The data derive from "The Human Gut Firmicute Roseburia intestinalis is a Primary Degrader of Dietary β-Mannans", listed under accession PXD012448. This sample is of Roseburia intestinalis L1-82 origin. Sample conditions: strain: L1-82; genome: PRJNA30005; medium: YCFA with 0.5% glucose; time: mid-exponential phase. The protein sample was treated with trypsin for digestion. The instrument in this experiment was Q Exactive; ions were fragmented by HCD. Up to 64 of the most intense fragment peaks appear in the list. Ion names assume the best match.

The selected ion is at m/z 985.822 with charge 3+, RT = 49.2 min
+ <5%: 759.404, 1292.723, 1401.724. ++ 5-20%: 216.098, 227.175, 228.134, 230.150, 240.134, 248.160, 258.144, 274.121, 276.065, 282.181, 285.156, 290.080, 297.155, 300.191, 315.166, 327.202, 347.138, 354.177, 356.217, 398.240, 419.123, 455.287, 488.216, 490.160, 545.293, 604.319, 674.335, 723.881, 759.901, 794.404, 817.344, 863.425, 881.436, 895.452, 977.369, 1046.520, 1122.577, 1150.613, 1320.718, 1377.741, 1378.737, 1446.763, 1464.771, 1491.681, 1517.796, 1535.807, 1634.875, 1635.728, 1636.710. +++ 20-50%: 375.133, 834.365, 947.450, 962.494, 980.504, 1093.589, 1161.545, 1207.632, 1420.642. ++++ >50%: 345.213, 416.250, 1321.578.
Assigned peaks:
- y2+ +TK, 248.160
- y3+ +P, 345.213
- y4+ +A, 416.250
- y5+ +E, 545.293
- y6+ +E, 674.335
- y7+ +C[Carbamidomethyl], 834.365
- y8+ +L, 947.450
- y9+ +V, 1046.520
- y10+ +D, 1161.545
- y11+ +C[Carbamidomethyl], 1321.578
- y12+ +V, 1420.642
- y13+ +A, 1491.681
- y15+ +GS, 1635.728
- b3+ +VVT, 300.191
- b7+, 794.404
- b8+ +S, 881.436
- b9+ +V, 980.504
- b10+ +I, 1093.589
- b11+ +G, 1150.613
- b12+ +G, 1207.632
- b12++, 604.319
- b13+ +L, 1320.718
- b14+ +G, 1377.741
- b15+ +S, 1464.771
- b16+ +A, 1535.807
- b17+ +V, 1634.875
- y2-H2O+, 230.150
- y3-H2O+, 327.202
- y4-H2O+, 398.240
- y7-NH3+, 817.344
- b3-H2O+, 282.181
- b8-H2O+, 863.425
- b9-H2O+, 962.494
- b15-H2O+, 1446.763
- b15-H2O++, 723.881
- b16-H2O+, 1517.796
- b16-H2O++, 759.404
- a13+, 1292.723
- internal-GSA, 216.098
- internal-IGG, 228.134
- internal-LGS-H2O, 240.134
- internal-LGS, 258.144
- internal-LC[Carbamidomethyl], 274.121
- internal-C[Carbamidomethyl]D, 276.065
- internal-GGLG, 285.156
- internal-C[Carbamidomethyl]E, 290.080
- internal-GLGS, 315.166
- internal-VC[Carbamidomethyl]D, 375.133
- internal-C[Carbamidomethyl]EE, 419.123
- internal-C[Carbamidomethyl]DVL, 488.216
- internal-C[Carbamidomethyl]EEA, 490.160
- b16-H2O++ iso1, 759.901
- b14+ iso1, 1378.737
Sequence: VVTVEEHSVIGGLGSAVC[Carbamidomethyl]DVLC[Carbamidomethyl]EEAPTK
Confidence: firm
Calculated monoisotopic mass: 2954.4365 Da | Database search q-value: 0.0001 | From protein: 1-deoxy-D-xylulose-5-phosphate synthase (dxs_1, C7GFA2) | Location: 247-274 | Organism: Roseburia intestinalis | Observed mass: 2954.444 Da